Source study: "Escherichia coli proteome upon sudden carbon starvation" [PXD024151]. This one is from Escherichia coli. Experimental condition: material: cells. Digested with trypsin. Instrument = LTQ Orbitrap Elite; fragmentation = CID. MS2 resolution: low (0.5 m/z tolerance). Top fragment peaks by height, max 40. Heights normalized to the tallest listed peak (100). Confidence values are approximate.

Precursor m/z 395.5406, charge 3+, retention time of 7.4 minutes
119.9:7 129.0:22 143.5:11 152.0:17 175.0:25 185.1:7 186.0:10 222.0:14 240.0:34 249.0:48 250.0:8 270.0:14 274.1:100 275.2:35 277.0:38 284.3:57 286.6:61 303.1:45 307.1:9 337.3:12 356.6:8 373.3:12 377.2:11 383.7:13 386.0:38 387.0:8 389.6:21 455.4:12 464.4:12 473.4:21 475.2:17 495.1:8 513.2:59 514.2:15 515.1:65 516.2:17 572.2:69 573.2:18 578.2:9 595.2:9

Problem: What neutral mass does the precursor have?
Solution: By the relation M = (m/z − 1.00728) × 3, M is 1183.600 Da.

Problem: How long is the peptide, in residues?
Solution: 11 residues.

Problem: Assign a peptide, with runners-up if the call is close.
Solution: [-17.0265]-QKTNGTPGDKR
Probability: 99%

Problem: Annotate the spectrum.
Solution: y5 572.2; y5^2+ 286.6; y2 303.1; b2 240.0; y1 175.0; y9^2+ 473.4; precursor-H2O^3+ 389.6; y5 isotope 573.2; y4 475.2; b2-H2O 222.0; y6^2+ 337.3; b6^2+ 307.1; b6-H2O 595.2; y7-H2O^2+ 356.6; b5-NH3 495.1

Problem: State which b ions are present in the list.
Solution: b2 and b6.

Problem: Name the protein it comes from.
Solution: GTPase Obg (obg, Q8X9K7), residues 140 to 150.

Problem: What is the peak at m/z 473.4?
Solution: The ion y9^2+ accounts for m/z 473.4: the last 9 residues (TNGTPGDKR), charge 2+.

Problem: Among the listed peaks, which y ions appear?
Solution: y1, y2, y4, y5, y6 and y9.